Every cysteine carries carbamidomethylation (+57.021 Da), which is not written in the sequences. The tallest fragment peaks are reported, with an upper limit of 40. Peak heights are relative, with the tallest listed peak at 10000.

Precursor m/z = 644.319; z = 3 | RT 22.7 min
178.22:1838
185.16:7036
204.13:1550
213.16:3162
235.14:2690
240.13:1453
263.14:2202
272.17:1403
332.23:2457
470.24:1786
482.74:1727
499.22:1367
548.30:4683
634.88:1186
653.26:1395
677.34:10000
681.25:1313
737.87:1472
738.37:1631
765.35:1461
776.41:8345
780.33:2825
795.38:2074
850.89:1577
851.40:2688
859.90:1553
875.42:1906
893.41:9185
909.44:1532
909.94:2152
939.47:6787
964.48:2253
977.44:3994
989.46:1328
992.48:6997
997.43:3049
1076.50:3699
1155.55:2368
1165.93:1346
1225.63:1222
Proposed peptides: {"IVEDHNGQVYVESEKGK": "high"}
Modified residues: none
Theoretical neutral mass: 1929.9432 Da
Share of listed intensity explained: 74%
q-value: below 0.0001
Protein match: histidine kinase (Fjoh_3461, A5FE88)
Taxon: Flavobacterium johnsoniae
Labelled peaks:
- 204.13: y_2
- 332.23: y_3
- 548.30: y_5
- 677.34: y_6
- 776.41: y_7
- 939.47: y_8
- 470.24: y_8(2+)
- 737.87: y_13(2+)
- 795.38: y_14(2+)
- 859.90: y_15(2+)
- 909.44: y_16(2+)
- 213.16: b_2
- 765.35: b_7
- 893.41: b_8
- 992.48: b_9
- 1155.55: b_10
- 850.89: y_15-H2O(2+)
- 185.16: a_2
- 964.48: a_9
- 235.14: int VY-CO
- 263.14: int VY
- 738.37: y_13(2+) iso1
- 851.40: y_15-H2O(2+) iso1
- 909.94: y_16(2+) iso1

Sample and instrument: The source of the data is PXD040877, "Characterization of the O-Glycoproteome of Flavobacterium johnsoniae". Organism: Flavobacterium johnsoniae UW101. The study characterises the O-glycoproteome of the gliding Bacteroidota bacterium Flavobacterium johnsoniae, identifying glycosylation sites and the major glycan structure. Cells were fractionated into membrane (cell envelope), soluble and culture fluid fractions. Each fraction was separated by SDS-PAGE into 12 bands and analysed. Conditions of this sample: strain: UW101; extract: SDS-PAGE gel bands, trypsin digest. Proteolytic enzyme: trypsin. Data were collected on Orbitrap Fusion Lumos.